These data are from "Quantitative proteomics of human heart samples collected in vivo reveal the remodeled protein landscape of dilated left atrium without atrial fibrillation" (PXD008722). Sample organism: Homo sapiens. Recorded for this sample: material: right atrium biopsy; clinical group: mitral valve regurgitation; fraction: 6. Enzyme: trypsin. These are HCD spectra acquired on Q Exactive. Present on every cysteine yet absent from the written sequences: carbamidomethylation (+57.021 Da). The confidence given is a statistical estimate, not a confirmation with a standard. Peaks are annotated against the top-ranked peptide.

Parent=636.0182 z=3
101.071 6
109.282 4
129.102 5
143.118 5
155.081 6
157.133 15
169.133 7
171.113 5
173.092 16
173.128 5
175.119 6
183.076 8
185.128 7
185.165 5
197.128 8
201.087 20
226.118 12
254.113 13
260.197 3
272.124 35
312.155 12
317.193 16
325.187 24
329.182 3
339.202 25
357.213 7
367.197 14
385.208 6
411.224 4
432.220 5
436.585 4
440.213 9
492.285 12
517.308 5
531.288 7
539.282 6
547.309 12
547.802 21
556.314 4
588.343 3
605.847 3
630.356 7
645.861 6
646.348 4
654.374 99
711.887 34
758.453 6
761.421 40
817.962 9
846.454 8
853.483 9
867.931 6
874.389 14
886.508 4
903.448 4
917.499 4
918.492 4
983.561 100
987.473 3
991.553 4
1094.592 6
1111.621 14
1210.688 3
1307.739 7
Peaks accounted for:
175.119,y1 +R
317.193,y3 +AA
432.220,y4 +D
531.288,y5 +V
630.356,y6 +V
758.453,y7 +K
886.508,y8 +Q
983.561,y9 +P
492.285,y9²⁺
1111.621,y10 +Q
556.314,y10²⁺
1210.688,y11 +V
605.847,y11²⁺
1307.739,y12 +P
654.374,y12²⁺
711.887,y13²⁺ +D
761.421,y14²⁺ +V
817.962,y15²⁺ +I
853.483,y16²⁺ +A
201.087,b2 +EA
272.124,b3 +A
385.208,b4 +I
1094.592,y10-NH3
547.309,y10-H2O²⁺
547.802,y10-NH3²⁺
645.861,y12-NH3²⁺
183.076,b2-H2O
254.113,b3-H2O
367.197,b4-H2O
173.092,a2
357.213,a4
157.133,int. AI-CO
169.133,int. PV-CO
185.128,int. AI
197.128,int. PV
226.118,int. QP
312.155,int. VDP
325.187,int. PVQ
411.224,int. VDPV
440.213,int. DPVQ
101.071,immonium Q
Leading candidate: EAAIVDPVQPQKVVDAAR, very strong
Molecular formula: C83H140N24O27; Theoretical neutral mass: 1905.0320 Da; Precursor error: +0.4 ppm; Intensity explained: 83%; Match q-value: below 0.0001; Organism: Homo sapiens; Measured neutral mass: 1905.033 Da; Order taken from the database: E1-A2
Likely interfering peptide: VASERDTDIASLQEELK (3+), giving b2 171.113, y2 260.197, y7 846.454, b8 874.389, y8 917.499, b9 987.473